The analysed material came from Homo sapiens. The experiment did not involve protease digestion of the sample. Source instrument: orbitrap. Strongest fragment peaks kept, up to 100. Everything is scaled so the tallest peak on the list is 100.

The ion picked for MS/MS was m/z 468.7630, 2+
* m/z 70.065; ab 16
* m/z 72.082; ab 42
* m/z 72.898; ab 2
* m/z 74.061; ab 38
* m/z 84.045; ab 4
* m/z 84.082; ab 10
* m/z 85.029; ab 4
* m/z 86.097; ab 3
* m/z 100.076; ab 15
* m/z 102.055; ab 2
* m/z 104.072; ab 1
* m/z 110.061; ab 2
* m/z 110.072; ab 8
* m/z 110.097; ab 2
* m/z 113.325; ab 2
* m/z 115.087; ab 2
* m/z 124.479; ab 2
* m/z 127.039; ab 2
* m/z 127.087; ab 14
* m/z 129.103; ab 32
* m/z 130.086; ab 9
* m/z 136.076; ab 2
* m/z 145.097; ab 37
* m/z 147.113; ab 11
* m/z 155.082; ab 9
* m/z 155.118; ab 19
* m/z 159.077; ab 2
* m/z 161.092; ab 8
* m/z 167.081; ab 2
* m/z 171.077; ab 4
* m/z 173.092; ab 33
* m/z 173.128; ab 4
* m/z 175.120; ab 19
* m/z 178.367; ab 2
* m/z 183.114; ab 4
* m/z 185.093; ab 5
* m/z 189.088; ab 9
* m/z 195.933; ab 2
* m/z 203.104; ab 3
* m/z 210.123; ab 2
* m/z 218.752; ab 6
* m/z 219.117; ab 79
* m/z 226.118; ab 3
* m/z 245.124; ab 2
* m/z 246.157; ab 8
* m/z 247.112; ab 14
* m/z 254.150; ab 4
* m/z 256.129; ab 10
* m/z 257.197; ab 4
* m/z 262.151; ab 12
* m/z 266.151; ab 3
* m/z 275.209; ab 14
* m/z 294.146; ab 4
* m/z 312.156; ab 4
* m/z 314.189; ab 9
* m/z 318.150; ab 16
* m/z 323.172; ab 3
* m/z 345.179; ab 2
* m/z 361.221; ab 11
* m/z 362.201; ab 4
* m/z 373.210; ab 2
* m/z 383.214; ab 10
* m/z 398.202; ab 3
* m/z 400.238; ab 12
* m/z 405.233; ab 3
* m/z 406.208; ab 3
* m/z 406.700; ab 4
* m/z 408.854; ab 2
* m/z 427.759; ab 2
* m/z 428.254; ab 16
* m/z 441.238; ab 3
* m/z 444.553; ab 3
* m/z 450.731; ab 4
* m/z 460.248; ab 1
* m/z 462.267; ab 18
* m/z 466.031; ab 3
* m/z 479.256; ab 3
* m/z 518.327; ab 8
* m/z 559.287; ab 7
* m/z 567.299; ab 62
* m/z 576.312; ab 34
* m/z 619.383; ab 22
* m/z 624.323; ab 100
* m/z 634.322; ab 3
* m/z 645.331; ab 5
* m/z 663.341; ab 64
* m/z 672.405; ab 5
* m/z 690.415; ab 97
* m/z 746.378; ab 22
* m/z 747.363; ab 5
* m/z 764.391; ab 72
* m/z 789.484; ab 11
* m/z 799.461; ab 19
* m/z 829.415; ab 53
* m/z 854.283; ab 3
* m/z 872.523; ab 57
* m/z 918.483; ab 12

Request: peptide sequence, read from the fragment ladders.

Taking the precursor at m/z 468.7630 with its charge of 2+, we get a neutral mass of 935.511 Da.

y series (read from the C-terminus; start 19.018, water plus a proton):
y1 147.113: +128.095 = K
y2 275.209: +128.096 = K
y 518.327: +243.118 = a gap that may be D + K, or G + W, or R + S (this step gives no order)
y 619.383: +101.056 = T
y 690.415: +71.032 = A
y 789.484: +99.069 = V
From the last y ion to the intact peptide (MH+): 147.03 = M(+15.99)

For the b series, read from the N-terminus and start from a proton (1.007):
b2 247.112: +246.105 = a gap that may be M(+15.99) + V (this step gives no order)
b3 318.150: +71.038 = A

These steps get as far as M[+15.9949]VAT(243.118 Da)KK, leaving the gaps open.

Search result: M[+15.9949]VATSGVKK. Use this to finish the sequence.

The gap of 243.118 is SGV, calculated 243.122.
The peptide's calculated mass is 935.511 Da.

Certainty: near certain
Ions assigned: 147.113 is y1 | 275.209 is y2 | 518.327 is y5 | 619.383 is y6 | 690.415 is y7 | 789.484 is y8 | 247.112 is b2 | 318.150 is b3 | 129.103 is y1-H2O | 130.086 is y1-NH3 | 257.197 is y2-H2O | 672.405 is y7-H2O | 183.114 is b2-CH4SO | 254.150 is b3-CH4SO | 219.117 is a2 | 460.248 is precursor-NH3^2+ | 345.179 is int(TSGV) | 72.082 is immonium V | 74.061 is immonium T | 84.082 is immonium K-NH3